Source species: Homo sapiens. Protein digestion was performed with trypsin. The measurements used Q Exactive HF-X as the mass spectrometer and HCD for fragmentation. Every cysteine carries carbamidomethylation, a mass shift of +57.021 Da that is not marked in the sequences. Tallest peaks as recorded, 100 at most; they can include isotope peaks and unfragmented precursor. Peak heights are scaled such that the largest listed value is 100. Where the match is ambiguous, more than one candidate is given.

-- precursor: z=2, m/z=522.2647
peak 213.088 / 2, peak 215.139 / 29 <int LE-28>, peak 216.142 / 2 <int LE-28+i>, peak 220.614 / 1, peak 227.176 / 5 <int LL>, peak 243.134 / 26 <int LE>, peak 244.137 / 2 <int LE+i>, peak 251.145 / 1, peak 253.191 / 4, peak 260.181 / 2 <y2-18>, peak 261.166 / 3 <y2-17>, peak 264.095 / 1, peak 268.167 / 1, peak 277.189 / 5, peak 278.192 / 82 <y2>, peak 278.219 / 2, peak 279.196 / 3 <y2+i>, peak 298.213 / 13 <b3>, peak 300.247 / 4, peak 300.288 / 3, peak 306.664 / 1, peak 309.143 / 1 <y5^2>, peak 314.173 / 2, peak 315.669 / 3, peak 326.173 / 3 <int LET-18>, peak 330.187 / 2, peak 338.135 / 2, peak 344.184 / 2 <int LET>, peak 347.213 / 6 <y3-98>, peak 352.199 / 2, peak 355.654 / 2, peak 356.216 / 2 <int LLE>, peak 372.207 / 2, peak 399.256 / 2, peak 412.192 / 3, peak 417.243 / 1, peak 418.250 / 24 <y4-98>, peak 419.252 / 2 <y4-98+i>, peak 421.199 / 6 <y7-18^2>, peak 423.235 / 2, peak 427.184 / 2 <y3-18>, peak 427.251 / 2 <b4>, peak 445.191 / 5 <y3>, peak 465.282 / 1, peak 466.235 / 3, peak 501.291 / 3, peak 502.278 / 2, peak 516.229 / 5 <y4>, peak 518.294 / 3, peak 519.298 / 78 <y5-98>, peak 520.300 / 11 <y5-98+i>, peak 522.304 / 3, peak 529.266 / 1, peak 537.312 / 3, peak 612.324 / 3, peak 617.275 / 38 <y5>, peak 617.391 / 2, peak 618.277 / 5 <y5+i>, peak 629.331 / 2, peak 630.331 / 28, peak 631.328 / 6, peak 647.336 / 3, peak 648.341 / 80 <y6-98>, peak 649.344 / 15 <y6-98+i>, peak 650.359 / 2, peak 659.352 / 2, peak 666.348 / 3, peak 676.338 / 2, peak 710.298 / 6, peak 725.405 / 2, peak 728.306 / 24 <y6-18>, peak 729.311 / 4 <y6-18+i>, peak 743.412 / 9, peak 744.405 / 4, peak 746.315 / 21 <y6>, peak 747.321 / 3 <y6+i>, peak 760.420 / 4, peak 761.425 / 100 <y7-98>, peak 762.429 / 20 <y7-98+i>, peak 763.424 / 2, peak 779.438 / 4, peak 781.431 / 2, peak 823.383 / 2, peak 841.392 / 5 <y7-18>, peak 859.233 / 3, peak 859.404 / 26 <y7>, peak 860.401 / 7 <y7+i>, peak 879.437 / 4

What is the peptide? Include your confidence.
ALLETAS[Phospho]PR[Label:13C(6)] - very high

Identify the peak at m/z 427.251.
The annotation at m/z 427.251 is b4, which stands for the first 4 residues (ALLE), charge 1+.

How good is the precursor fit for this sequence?
The error is -0.7 ppm, given a calculated m/z of 522.2651.

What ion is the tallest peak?
The ion y7-98 gives the peak at m/z 761.425; it corresponds to the last 7 residues (LETASPR), charge 1+ after loss of phosphoric acid.

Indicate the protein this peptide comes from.
Centromere protein T (CENPT, Q96BT3), residues 41 to 49.